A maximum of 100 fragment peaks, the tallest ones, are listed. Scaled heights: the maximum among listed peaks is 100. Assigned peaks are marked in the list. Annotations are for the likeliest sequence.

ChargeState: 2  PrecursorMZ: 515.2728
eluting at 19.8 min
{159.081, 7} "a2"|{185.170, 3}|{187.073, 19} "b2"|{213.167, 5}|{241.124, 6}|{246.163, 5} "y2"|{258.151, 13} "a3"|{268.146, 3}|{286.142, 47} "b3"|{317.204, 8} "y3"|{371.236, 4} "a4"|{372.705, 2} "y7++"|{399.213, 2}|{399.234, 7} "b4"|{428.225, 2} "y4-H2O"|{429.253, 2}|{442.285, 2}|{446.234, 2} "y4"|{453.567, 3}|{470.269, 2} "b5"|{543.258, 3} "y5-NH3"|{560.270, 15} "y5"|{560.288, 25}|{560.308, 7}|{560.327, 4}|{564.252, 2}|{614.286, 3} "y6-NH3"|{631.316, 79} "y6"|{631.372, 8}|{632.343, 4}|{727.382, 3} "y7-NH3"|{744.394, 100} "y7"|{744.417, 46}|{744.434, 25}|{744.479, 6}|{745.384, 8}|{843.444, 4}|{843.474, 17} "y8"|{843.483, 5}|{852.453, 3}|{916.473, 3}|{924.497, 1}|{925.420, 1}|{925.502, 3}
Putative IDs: {"DAVLANEAAR": "99%"}
Mods: none; Calculated monoisotopic mass: 1028.5251 Da; Precursor error: +5.8 ppm; Matched intensity: 65%; Bond coverage: 7 of 9; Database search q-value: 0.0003; Neutral mass: 1028.531 Da; Stretches of unproven order: D1-A2, A9-R10

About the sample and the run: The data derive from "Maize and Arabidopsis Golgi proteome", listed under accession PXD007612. The study's record names Arabidopsis thaliana and Zea mays. enzyme=trypsin. What were the spectra measured on? TripleTOF 5600.